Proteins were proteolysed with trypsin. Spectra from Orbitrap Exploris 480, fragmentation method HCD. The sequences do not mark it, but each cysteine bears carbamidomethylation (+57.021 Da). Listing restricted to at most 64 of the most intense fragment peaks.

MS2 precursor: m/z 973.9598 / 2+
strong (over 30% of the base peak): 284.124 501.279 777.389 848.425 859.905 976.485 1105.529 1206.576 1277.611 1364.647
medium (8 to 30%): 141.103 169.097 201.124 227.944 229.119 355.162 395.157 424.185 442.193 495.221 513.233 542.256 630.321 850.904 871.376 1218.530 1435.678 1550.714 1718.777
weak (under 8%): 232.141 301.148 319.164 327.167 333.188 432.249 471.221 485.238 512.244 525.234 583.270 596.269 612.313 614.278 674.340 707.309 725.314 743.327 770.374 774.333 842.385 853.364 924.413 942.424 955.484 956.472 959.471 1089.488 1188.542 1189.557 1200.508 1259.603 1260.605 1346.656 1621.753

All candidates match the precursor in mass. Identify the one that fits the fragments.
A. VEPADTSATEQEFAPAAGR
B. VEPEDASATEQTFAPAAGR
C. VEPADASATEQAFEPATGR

The answer is C. A count of matched b and y ions gives 9 for A, 6 for B and 21 for C.

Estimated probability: 99%
Explained peaks: 141.10 int PA-CO, 169.10 int PA, 201.12 a2, 229.12 b2, 232.14 y2, 284.12 int PAD, 327.17 int PATG, 333.19 y3, 355.16 int PADA, 442.19 int PADAS, 501.28 y5, 512.24 b5, 513.23 int PADASA, 583.27 b6, 612.31 y6-H2O, 630.32 y6, 777.39 y7, 842.39 b9, 848.43 y8, 850.90 y17-H2O++, 859.91 y17++, 924.41 y18++, 959.47 y9-NH3, 976.49 y9, 1105.53 y10, 1189.56 y11-NH3, 1206.58 y11, 1259.60 y12-H2O, 1260.61 y12-NH3, 1277.61 y12, 1364.65 y13, 1435.68 y14, 1550.71 y15, 1621.75 y16, 1718.78 y17